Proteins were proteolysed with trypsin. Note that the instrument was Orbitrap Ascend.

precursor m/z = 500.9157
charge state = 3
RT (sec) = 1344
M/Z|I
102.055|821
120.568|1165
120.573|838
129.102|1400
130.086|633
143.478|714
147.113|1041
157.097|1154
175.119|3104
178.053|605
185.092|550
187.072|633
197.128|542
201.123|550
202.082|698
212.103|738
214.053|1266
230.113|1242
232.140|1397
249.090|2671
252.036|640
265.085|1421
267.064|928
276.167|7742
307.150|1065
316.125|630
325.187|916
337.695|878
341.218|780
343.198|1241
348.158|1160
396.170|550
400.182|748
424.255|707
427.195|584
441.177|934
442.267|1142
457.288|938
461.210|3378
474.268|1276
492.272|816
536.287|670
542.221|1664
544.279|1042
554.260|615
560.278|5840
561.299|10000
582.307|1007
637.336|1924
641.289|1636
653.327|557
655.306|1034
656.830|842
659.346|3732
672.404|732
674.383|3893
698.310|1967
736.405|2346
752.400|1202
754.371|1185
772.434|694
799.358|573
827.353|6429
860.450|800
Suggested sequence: STTHDVGEISNNVK
Conf.: near certain, 99%
Modified residues: none; Formula: C61H101N19O25; Monoisotopic mass: 1499.7216 Da; Explained intensity: 36%; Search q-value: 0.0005; Observed mass: 1499.725 Da; Order not fixed by the main ion series: S1-T2, T3-H4, N11-V13
Peak labels: 561.299 = y5; 827.353 = b8; 674.383 = y6; 698.310 = b7; 542.221 = b5; 641.289 = b6; 129.102 = y1-H2O; 474.268 = y4; 343.198 = y3-NH3; 147.113 = y1; 337.695 = y6²⁺; 656.830 = y12²⁺; 102.055 = E immonium; 860.450 = y8; 130.086 = y1-NH3; 316.125 = int. SNN; 427.195 = b4; 799.358 = a8